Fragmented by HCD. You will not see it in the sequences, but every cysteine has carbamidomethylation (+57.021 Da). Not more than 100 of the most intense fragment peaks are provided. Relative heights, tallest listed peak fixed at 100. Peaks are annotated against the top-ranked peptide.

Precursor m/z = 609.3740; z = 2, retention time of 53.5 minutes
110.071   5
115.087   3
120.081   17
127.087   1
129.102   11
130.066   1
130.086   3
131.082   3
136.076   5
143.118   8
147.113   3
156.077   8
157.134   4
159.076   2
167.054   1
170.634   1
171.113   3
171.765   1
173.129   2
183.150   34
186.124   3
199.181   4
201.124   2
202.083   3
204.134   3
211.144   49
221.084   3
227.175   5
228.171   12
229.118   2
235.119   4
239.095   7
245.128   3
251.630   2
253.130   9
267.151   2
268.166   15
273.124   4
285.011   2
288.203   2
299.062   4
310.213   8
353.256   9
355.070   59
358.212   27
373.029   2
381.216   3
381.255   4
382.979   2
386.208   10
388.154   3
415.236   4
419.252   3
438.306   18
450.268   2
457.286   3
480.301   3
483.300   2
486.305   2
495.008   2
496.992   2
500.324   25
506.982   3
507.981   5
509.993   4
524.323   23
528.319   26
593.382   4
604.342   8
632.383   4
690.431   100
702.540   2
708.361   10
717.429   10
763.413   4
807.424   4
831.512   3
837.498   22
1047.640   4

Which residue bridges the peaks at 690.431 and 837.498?
The difference is 147.067, which corresponds to phenylalanine (F), residue mass 147.068.

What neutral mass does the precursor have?
The m/z less the proton mass (1.00728), all multiplied by 2, is 1216.733 Da.

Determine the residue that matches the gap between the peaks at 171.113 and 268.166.
For a gap of 97.053, the match is proline (P), with residue mass 97.053.

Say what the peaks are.
110.071 = imm(H), 120.081 = imm(F), 143.118 = a2, 156.077 = y1, 171.113 = b2, 235.119 = y2-H2O, 253.130 = y2, 268.166 = b3, 310.213 = internal PLV, 353.256 = a4, 358.212 = internal PLF, 381.255 = b4, 419.252 = y7^2, 438.306 = internal PLVK, 457.286 = internal FPLV, 500.324 = a5, 524.323 = y9^2, 528.319 = b5, 593.382 = y5, 690.431 = y6, 837.498 = y7, 1047.640 = y9

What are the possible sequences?
GLPLFPLVKPH
Estimated probability: 99%

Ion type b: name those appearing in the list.
b2, b3, b4 and b5.

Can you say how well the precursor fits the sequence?
With a calculated m/z of 609.3739, the error comes to +0.2 ppm.